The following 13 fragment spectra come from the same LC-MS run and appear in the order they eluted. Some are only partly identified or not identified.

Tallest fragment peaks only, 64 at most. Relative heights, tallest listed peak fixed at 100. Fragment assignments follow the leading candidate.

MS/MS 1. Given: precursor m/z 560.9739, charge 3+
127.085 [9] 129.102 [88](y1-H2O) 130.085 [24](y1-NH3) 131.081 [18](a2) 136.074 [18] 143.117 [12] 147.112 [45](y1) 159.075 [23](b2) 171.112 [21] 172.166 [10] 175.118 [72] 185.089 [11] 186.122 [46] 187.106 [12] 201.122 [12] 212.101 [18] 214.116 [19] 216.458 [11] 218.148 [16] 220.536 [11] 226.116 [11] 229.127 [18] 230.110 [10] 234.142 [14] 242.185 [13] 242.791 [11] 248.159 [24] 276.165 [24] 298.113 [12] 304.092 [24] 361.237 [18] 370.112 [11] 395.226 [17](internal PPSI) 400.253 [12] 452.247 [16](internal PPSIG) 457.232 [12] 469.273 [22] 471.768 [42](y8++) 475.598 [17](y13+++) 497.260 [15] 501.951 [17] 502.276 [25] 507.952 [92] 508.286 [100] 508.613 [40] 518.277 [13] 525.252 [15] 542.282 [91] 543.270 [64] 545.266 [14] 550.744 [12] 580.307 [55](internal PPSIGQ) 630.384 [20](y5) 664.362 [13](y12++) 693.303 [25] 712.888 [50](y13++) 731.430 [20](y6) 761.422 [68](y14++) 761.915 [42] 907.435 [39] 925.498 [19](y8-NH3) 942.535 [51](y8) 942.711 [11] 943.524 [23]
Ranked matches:
1. GTPPSIGQPNTNQLKK at M+1, 0.90

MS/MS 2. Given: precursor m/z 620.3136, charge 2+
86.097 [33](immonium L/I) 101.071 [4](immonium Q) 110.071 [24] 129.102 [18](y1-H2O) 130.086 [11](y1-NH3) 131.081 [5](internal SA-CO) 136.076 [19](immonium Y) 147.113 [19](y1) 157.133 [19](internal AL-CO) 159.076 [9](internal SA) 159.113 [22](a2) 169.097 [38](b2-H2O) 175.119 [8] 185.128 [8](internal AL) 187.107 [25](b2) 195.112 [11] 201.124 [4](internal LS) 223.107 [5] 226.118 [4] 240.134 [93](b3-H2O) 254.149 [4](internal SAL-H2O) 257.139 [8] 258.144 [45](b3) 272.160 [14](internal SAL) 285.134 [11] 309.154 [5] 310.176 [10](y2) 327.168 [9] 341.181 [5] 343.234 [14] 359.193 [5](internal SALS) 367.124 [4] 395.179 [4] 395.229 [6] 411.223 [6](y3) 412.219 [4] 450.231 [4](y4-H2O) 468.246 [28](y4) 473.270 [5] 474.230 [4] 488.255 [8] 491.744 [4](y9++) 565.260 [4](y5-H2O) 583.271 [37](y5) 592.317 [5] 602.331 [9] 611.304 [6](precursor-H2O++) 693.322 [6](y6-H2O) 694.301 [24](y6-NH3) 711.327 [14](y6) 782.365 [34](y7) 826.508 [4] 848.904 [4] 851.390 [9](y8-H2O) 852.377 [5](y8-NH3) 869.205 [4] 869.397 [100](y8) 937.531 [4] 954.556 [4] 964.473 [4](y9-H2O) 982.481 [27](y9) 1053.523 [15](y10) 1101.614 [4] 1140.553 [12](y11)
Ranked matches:
1. VSALSAQN(deam)GTYK, 0.99

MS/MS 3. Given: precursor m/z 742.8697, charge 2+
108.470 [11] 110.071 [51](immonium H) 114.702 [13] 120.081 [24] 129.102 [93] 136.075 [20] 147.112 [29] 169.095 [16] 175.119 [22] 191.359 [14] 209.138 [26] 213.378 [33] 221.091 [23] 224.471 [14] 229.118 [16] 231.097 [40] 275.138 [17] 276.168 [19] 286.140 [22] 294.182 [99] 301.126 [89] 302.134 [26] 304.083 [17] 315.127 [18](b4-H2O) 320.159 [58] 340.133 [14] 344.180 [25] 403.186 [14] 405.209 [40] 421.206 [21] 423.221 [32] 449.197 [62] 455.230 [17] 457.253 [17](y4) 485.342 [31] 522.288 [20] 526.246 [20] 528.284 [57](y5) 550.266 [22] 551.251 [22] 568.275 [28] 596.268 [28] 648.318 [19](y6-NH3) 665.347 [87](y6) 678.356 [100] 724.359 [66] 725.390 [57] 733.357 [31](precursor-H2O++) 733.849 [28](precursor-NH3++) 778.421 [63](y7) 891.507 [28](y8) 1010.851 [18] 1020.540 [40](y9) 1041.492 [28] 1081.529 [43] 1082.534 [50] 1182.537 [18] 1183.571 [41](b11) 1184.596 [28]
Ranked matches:
1. SSTGMELLHARPAN at M+1, 0.99

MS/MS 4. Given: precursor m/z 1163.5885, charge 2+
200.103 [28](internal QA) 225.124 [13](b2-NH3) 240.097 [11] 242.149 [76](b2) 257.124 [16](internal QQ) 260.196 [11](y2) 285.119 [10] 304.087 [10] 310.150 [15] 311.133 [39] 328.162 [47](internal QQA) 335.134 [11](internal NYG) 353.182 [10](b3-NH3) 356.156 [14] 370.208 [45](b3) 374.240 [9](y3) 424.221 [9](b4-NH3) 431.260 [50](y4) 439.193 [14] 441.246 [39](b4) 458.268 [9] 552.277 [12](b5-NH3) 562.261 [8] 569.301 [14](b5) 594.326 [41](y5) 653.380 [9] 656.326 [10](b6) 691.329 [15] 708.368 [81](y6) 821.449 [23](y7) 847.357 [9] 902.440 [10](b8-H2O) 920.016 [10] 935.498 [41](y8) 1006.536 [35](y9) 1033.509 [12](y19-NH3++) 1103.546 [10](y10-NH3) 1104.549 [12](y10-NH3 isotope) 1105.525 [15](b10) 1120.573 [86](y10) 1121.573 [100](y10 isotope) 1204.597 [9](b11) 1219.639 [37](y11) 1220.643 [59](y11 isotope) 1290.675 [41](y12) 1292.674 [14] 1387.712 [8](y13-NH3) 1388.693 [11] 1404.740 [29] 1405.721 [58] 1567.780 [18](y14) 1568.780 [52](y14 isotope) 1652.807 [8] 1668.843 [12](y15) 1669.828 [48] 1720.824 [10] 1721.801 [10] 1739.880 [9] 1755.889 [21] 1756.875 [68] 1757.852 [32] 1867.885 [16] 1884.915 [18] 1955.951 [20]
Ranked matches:
1. LQQAQSTYNAVNANINYGNIK at M+2, 0.95

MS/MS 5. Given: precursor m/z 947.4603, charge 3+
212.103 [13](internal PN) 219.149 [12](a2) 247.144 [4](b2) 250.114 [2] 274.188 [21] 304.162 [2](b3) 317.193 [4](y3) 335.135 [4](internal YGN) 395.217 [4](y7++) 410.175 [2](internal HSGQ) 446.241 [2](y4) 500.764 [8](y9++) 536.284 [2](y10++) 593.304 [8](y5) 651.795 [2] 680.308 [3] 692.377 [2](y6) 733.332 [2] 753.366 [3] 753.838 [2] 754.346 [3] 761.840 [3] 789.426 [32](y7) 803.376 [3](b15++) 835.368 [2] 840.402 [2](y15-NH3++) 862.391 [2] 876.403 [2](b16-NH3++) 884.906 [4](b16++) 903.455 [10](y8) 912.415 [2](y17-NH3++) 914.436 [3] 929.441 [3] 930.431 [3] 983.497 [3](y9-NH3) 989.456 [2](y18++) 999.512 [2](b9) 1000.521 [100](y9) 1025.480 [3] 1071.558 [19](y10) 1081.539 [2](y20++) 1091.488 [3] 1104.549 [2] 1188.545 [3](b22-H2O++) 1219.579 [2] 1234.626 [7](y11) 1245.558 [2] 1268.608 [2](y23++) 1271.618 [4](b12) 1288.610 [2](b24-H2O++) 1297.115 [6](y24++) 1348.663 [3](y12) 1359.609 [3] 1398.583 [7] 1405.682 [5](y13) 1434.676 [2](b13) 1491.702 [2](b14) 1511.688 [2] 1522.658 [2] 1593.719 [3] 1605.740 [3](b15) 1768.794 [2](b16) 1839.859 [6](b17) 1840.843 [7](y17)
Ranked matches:
1. VFGPNYALHSGQYGNYAPNPVFEAAR at M+1, 0.99

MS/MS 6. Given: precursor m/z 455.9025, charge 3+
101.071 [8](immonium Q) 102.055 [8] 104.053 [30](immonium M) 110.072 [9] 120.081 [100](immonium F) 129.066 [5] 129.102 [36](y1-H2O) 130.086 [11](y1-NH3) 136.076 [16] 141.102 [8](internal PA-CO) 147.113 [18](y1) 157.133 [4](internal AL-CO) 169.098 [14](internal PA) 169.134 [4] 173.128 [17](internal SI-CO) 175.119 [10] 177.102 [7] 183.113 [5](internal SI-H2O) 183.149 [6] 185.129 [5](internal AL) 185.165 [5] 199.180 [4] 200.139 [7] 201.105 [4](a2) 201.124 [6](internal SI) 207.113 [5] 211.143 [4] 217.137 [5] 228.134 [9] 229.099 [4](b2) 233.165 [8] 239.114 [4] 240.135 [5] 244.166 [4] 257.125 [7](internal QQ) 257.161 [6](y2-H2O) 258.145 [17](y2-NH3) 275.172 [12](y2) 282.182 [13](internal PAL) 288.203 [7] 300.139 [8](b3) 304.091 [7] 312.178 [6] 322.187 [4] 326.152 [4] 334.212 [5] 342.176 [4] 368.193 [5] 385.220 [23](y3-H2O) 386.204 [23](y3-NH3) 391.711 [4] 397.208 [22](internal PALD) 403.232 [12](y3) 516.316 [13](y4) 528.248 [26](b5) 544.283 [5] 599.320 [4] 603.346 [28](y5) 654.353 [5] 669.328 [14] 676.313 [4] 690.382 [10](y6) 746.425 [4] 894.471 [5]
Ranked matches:
1. MPALDFSSIQQK at M+1, 0.99

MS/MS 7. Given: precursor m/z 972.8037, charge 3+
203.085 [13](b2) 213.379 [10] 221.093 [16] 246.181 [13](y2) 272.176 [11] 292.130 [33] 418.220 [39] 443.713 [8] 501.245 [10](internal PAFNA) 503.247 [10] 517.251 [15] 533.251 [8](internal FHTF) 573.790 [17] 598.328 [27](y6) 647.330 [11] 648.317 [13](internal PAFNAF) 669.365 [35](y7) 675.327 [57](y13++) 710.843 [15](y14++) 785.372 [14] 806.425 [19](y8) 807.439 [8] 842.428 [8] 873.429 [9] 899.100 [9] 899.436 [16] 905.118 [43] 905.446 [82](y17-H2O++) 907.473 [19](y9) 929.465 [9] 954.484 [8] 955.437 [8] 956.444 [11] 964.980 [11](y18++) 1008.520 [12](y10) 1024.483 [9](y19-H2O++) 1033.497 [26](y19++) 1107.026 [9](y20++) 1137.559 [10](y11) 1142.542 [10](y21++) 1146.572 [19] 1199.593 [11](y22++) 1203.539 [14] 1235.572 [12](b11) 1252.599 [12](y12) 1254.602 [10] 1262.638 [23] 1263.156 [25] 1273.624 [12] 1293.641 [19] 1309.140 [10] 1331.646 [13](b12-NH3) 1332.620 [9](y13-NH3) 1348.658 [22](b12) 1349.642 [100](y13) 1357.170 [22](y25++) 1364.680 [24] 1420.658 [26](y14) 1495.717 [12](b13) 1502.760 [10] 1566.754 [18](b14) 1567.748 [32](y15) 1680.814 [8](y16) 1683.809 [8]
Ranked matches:
1. MAPAFNAFHTFLFAPDETTHAGGTHVK at M+1, 0.99

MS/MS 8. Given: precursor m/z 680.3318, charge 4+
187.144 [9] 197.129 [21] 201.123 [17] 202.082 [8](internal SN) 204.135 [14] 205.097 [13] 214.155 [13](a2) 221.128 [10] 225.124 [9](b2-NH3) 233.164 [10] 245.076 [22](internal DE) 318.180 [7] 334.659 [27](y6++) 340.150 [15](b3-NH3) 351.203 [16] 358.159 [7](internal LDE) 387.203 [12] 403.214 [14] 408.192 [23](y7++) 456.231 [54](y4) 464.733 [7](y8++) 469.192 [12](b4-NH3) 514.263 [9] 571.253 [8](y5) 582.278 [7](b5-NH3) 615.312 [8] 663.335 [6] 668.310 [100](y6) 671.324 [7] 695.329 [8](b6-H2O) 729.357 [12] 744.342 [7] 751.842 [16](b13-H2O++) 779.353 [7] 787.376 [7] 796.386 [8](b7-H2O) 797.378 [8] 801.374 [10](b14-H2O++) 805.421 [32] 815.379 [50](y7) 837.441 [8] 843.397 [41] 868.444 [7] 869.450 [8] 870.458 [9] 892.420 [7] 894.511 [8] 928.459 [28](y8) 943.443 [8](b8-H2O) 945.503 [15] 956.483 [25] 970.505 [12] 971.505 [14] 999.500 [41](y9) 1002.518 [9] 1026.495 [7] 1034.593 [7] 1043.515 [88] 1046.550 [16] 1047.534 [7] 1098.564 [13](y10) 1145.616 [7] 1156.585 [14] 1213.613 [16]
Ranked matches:
1. QLDELNTFDKDSNVVAIFPDHGSR at M+1, 0.35
2. QLDELNTFDKDSN(deam)VVAIFPDHGSR, 0.30
3. Q(deam)LDELNTFDKDSNVVAIFPDHGSR, 0.25

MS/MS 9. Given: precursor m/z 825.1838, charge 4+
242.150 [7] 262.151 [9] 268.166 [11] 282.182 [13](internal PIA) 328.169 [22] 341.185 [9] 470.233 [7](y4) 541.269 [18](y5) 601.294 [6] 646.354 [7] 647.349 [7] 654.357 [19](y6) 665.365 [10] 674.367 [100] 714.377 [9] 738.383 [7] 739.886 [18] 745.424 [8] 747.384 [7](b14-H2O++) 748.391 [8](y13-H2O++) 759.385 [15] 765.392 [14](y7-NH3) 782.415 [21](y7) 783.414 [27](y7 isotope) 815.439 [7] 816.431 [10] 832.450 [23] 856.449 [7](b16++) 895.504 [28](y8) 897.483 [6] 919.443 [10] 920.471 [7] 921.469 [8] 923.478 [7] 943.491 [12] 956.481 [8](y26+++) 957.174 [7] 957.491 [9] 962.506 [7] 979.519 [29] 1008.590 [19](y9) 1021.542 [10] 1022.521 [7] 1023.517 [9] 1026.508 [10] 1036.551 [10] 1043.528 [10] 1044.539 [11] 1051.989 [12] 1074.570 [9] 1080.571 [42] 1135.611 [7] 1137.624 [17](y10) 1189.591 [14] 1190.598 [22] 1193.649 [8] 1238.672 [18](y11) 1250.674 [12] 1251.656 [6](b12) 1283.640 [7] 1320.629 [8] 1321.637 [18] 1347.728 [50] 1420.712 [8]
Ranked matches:
1. AFPIAANQTISHPYTVAFQTELLQLAEGHK at M+2, 0.80

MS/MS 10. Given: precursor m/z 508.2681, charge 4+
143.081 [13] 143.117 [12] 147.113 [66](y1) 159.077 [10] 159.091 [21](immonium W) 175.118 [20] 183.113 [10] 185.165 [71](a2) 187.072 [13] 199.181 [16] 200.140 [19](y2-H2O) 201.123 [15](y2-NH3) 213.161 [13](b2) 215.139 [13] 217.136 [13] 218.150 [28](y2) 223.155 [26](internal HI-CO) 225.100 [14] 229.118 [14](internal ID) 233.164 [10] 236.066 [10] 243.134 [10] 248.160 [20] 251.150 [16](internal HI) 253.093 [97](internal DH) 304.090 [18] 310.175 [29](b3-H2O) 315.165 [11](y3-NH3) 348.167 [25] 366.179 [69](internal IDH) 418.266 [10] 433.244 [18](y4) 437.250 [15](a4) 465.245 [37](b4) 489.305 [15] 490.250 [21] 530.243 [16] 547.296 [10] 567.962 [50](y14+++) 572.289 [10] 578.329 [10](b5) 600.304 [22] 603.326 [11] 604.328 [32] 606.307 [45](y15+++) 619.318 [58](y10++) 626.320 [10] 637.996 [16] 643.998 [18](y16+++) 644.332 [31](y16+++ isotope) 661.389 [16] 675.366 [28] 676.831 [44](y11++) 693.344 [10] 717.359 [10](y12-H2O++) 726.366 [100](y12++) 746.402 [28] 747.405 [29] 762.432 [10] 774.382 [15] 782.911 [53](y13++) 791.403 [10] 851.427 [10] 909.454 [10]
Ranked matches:
1. VIDHIVDWLRDYATNAK at M+1, 0.99

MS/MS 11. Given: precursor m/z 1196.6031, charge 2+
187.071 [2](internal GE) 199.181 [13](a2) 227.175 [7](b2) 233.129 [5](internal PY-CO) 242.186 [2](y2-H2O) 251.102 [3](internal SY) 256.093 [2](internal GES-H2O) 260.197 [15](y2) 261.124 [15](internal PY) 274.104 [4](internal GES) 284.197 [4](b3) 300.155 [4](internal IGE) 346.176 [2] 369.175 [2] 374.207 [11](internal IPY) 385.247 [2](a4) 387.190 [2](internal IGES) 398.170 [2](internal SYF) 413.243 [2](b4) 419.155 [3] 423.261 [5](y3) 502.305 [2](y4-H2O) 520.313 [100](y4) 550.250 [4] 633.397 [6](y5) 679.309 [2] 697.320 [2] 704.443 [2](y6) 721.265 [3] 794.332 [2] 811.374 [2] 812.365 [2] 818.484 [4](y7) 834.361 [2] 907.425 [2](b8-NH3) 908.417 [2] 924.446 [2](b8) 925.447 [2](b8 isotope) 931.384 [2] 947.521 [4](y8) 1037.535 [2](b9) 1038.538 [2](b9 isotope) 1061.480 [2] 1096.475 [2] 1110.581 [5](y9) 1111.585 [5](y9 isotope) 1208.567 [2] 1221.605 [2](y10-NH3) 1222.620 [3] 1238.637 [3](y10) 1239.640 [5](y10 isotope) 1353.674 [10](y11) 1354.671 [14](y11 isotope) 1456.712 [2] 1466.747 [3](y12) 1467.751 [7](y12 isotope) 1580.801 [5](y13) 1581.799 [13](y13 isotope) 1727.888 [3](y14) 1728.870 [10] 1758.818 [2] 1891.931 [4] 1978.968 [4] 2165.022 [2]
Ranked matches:
1. IIGESYFNLDQYENAIPYLK at M+2, 0.90
2. IIGESYFNLDQ(deam)YENAIPYLK at M+1, 0.05
A deamidated peptide is hard to tell from a heavier isotope of the unmodified one.

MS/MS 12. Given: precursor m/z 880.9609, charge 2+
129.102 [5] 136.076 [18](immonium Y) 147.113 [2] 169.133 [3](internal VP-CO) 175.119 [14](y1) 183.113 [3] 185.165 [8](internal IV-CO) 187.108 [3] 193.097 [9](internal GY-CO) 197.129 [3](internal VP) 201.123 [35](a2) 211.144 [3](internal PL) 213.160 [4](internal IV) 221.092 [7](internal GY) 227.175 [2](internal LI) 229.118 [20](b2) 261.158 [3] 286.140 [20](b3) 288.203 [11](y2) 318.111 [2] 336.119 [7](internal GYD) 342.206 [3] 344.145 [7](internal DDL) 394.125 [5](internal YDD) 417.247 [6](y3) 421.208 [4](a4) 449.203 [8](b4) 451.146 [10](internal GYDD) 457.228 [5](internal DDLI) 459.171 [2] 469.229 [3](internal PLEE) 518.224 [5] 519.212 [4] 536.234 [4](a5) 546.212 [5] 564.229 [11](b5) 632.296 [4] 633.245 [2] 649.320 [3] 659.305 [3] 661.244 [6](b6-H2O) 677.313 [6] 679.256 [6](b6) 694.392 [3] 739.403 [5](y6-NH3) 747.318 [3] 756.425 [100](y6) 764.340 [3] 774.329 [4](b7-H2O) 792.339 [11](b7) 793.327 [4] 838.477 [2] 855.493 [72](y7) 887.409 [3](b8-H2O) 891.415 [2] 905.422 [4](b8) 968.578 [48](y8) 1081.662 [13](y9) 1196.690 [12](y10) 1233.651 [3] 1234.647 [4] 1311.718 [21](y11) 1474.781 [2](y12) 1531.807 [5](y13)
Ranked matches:
1. DIGYDDLIVPLEEIR at M+1, 0.99

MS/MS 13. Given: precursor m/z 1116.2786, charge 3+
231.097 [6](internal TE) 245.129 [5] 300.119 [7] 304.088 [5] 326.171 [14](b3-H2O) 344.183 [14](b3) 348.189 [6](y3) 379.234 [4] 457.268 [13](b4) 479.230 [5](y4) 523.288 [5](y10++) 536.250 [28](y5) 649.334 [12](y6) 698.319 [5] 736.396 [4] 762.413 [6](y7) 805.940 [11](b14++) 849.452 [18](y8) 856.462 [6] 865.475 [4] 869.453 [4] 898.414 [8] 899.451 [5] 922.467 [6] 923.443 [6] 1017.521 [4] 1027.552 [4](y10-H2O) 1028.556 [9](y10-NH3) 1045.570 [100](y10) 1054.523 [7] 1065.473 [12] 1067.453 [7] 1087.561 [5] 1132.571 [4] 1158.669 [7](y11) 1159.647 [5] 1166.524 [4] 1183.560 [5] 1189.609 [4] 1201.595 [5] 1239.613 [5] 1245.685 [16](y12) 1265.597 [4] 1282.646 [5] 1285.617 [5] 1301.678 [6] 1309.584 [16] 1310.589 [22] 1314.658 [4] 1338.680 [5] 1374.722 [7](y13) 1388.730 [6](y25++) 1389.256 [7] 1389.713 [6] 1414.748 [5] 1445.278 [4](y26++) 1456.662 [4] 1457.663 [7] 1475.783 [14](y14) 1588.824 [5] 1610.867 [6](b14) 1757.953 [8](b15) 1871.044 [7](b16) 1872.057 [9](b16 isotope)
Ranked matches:
1. ITEILTNALNIEREFITESLPVSLIGMNSK at M+1, 0.99

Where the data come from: The sample was prepared from Maribacter sp. MAR_2009_72. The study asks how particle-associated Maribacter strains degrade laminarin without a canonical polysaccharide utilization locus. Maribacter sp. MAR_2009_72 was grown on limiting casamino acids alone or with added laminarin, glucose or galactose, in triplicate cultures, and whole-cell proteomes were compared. Sample details: strain: MAR_2009_72 (DSM 29384); material: cells; medium: HaHa_100V with 0.3 g/L casamino acids; treatment: galactose; dose: 2 g/L; time: harvest at OD600 0.25. enzyme=trypsin. Which instrument and fragmentation? Q Exactive HF and HCD.